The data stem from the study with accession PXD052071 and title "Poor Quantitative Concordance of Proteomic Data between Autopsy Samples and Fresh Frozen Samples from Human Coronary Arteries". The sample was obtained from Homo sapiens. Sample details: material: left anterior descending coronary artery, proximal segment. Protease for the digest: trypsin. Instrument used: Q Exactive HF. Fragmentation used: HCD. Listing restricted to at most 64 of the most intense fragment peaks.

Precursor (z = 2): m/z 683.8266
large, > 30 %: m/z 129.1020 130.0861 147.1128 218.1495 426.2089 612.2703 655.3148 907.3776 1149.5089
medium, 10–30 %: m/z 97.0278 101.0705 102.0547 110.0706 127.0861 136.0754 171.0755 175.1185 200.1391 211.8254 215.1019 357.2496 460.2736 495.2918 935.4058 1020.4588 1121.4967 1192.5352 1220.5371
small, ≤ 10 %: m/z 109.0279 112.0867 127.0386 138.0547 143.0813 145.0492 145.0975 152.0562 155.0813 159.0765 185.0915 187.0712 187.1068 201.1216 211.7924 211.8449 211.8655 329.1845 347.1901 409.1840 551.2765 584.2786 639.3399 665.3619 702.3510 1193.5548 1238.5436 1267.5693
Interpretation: VDEERYDIEAK (0.99)
Modifications: none
Theoretical neutral mass: 1365.6412 Da
Precursor neutral mass: 1365.639 Da
Residues whose order the peaks leave open: E3-D7
Ions assigned:
ion	m/z
imm. E	102.0547
imm. R-NH3	112.0867
y1-H2O	129.1020
y1-NH3	130.0861
imm. Y	136.0754
y1	147.1128
a2	187.1068
y2-H2O	200.1391
y2-NH3	201.1216
b2	215.1019
y2	218.1495
y3-H2O	329.1845
y3	347.1901
y4	460.2736
b7	907.3776
b8	1020.4588
b9	1149.5089
b10	1220.5371
y10	1267.5693